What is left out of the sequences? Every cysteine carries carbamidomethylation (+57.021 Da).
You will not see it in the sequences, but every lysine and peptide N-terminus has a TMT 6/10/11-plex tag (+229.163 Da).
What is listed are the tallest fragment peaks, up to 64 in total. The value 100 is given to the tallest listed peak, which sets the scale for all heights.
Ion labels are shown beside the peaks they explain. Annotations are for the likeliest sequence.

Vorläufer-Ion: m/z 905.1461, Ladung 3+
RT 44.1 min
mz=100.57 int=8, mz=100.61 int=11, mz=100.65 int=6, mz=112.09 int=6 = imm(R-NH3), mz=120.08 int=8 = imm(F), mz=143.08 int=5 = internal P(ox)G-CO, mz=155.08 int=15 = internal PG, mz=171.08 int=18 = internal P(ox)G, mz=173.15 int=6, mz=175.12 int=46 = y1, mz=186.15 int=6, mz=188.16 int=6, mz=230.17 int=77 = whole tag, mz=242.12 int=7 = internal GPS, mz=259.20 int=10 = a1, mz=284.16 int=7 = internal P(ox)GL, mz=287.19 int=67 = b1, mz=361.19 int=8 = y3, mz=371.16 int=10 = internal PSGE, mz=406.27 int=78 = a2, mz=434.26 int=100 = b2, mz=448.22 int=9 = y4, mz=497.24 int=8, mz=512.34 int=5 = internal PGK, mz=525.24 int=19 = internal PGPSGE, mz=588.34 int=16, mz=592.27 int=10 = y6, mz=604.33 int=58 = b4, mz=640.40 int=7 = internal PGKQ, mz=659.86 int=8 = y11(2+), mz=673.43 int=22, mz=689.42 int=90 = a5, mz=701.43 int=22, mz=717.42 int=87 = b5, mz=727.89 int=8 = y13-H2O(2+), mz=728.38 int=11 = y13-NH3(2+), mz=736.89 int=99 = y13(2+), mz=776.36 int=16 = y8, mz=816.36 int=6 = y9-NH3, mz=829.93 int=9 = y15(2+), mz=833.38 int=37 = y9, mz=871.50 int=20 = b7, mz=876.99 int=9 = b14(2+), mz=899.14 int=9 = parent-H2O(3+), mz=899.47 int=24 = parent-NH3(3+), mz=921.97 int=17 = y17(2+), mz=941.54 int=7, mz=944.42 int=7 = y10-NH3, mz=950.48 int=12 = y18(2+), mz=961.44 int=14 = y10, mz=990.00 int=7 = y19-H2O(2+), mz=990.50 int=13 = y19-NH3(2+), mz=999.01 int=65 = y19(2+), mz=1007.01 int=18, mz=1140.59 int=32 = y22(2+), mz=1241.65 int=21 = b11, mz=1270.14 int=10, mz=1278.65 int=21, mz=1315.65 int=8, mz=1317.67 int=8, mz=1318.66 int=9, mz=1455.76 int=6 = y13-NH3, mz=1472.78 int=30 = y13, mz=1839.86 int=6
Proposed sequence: GFP(ox)GLPGPSGEPGKQGPSGSSGER
Certainty: fair, 65%
Lower-ranked matches: GFPGLP(ox)GPSGEPGKQGPSGSSGER (speculative, 5%); something unlisted (speculative, 30%)
The site of the modification is ambiguous.

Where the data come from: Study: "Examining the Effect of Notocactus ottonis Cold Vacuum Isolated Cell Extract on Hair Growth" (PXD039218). Proteolysis was carried out with trypsin. Spectra from Q Exactive, fragmentation method HCD.